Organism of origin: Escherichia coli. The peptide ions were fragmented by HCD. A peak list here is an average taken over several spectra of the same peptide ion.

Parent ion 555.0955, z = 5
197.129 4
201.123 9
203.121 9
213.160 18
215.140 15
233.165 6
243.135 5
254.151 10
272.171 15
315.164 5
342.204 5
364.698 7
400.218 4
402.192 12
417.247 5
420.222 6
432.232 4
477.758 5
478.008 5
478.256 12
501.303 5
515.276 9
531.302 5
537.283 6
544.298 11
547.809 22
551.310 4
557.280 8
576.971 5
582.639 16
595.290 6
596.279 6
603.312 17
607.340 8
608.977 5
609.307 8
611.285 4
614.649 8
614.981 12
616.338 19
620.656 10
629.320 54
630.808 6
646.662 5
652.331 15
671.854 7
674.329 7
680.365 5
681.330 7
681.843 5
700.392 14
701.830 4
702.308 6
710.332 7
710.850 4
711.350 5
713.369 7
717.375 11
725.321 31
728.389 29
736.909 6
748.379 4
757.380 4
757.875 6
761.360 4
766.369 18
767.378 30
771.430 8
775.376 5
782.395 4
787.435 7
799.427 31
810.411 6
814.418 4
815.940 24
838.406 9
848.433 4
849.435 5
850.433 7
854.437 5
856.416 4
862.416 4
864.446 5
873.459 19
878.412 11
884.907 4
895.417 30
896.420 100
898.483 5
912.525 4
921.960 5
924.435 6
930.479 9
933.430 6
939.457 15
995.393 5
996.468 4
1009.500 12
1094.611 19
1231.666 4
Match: RNMINVALNNGTLQHPVK[Carboxymethyl]GVHTGSR
Confidence: good
Mods: carboxymethylation on K18
Monoisotopic mass: 2770.4409 Da
Bond coverage: 10 of 24
Protein match: Small ribosomal subunit protein uS5 (rpsE, P0A7W1)
Protein positions: 69-93
Residues the ladder does not order: R1-M3, N10-K18, G19-V20, T22-R25
Interpreted peaks: y(4) = 420.222, y(5) = 557.280, y(7) = 713.369, y(16)++ = 873.459, y(16)+++ = 582.639, y(17)++ = 930.479, y(17)+++ = 620.656, b(3) = 402.192, b(4) = 515.276, b(5) = 629.320, b(5)++ = 315.164, b(6) = 728.389, b(6)++ = 364.698, b(7) = 799.427, b(7)++ = 400.218, y(12)-H2O++ = 671.854, y(16)-H2O++ = 864.446, y(17)-NH3++ = 921.960, b(7)-NH3 = 782.395, a(6) = 700.392, a(7) = 771.430